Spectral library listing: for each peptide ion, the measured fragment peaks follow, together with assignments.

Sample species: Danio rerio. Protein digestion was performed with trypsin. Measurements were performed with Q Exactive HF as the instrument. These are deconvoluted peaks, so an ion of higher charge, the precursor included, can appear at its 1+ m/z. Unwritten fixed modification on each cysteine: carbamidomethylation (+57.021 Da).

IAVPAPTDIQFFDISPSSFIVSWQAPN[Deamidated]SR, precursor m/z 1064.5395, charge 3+
    236.104 (8)
    239.175 (9)
    254.115 (13) internal SPS-18
    262.152 (92) y2
    272.126 (7) internal SPS
    276.134 (6) internal QF
    284.196 (16) b3
    345.155 (6)
    377.178 (12) y3
    401.183 (7)
    419.193 (6) internal PSSF
    444.225 (7)
    452.288 (15) b5
    473.248 (18)
    474.232 (88) y4
    482.228 (12) internal PAPTD
    532.282 (6) internal PSSFI
    544.285 (14)
    545.270 (47) y5
    595.307 (14) internal PAPTDI
    619.310 (8)
    631.344 (13) internal PSSFIV
    672.343 (8)
    673.333 (31) y6
    718.372 (10)
    723.365 (16)
    765.413 (6) b8
    784.473 (24)
    810.421 (15)
    811.441 (6)
    858.422 (11)
    859.410 (45) y7
    870.435 (15)
    878.509 (13) b9
    899.482 (10)
    915.475 (14)
    945.449 (13)
    946.443 (90) y8
    964.448 (20)
    1006.557 (16) b10
    1017.498 (12)
    1044.525 (14)
    1045.511 (91) y9
    1132.531 (38)
    1141.624 (12)
    1153.610 (7)
    1158.591 (37) y10
    1199.656 (8)
    1218.615 (11)
    1245.609 (33)
    1300.675 (11)
    1305.681 (19) y11
    1314.631 (14)
    1332.666 (14)
    1333.649 (9)
    1365.667 (8)
    1393.702 (6)
    1415.710 (16) b13
    1528.809 (15) b14
    1576.781 (100) y14
    1597.793 (10)
    1615.817 (24) b15
    1663.821 (15) y15
    1664.794 (14)
Conf.: 99%